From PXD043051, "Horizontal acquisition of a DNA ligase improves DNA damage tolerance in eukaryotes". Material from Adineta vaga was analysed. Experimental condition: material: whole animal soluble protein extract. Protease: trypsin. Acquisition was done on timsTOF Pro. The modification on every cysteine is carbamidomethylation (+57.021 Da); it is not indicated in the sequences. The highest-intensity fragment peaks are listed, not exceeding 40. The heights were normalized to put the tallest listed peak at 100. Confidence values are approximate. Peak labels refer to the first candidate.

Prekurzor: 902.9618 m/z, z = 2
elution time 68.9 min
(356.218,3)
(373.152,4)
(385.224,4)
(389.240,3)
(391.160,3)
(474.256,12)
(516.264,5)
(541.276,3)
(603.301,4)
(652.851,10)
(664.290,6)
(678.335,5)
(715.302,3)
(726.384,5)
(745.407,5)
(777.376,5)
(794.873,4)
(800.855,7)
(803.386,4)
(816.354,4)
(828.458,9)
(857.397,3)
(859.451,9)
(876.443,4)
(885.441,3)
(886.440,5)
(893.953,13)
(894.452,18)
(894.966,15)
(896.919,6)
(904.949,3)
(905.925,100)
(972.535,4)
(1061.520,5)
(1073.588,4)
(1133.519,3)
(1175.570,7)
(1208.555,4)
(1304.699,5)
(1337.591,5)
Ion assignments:
389.240 → y3
745.407 → y6
859.451 → y7
972.535 → y8
1073.588 → y9
391.160 → b3
373.152 → b3-18
715.302 → b6-17
816.354 → b7-17
893.953 → prec-18^2
894.452 → prec-17^2
356.218 → int. LLE
Peptide call: QFDINNTLNDQLLEK [probable]
Modifications: none | Chemical formula: C78H125N21O28 | Calculated mass: 1803.9003 Da | Error: +4.8 ppm | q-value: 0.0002 | Neutral mass: 1803.909 Da | Peptide ends: one end was not made by the enzyme | Stretches of unproven order: Q1-D3, I4-N6, D10-L12, L13-K15